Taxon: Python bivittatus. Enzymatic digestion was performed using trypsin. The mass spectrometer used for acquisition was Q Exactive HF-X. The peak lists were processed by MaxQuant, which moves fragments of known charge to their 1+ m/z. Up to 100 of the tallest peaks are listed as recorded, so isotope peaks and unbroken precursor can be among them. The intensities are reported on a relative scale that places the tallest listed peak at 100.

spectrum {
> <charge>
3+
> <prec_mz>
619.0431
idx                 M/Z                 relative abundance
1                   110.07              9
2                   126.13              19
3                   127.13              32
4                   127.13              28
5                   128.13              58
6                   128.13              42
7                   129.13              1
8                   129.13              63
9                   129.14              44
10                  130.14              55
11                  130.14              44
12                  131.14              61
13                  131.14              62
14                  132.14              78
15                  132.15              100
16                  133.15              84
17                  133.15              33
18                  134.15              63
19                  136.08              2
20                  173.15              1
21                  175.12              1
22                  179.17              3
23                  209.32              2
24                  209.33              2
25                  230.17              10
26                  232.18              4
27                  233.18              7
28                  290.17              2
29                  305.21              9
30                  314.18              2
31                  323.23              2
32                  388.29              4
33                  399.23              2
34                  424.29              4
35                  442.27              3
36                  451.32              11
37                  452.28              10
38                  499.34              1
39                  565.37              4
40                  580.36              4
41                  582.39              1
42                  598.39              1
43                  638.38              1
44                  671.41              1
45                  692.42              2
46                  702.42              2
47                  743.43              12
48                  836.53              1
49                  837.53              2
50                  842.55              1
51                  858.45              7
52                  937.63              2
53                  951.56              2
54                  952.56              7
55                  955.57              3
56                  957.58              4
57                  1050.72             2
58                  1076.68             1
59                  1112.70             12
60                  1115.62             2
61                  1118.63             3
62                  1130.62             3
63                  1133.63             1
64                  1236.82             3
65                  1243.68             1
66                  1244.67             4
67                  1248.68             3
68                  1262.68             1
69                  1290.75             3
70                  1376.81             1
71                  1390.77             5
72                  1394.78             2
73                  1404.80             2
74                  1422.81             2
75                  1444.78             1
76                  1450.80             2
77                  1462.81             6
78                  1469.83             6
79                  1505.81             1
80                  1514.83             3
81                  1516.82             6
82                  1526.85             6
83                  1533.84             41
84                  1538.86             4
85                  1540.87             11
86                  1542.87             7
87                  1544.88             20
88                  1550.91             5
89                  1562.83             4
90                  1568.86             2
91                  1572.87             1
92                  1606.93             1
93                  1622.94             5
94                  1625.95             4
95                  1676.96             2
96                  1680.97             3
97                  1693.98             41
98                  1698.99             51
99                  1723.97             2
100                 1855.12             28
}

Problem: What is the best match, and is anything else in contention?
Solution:
1. (tmtpro)-FLK(tmtpro)DYEK(tmtpro) (99%)

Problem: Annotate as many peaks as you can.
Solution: reporter 126.13; reporter 127.13; reporter 127.13; reporter 128.13; reporter 128.13; reporter 129.13; reporter 129.13; reporter 129.14; reporter 130.14; reporter 130.14; reporter 131.14; reporter 131.14; reporter 132.14; reporter 132.15; reporter 133.15; reporter 133.15; reporter 134.15; imm Y 136.08; tag ion 305.21; a1 424.29; y1 451.32; b1 452.28; b3++ 499.34; b2 565.37; y2 580.36; b5++ 638.38; y6++ 702.42; y3 743.43; y4 858.45; b4 1112.70; y5 1290.75; a6 1376.81; b6 1404.80; prec 1855.12

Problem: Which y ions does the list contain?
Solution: y1, y2, y3, y4, y5 and y6.

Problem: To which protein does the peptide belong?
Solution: Sodium/potassium-transporting ATPase subunit beta (ATP1B1, A0A9F3W1V6), residues 109 to 115.

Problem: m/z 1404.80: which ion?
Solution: The peak at m/z 1404.80 comes from b6, that is, the first 6 residues (FLKDYE), charge 1+.

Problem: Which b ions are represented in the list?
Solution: b1, b2, b3, b4, b5 and b6.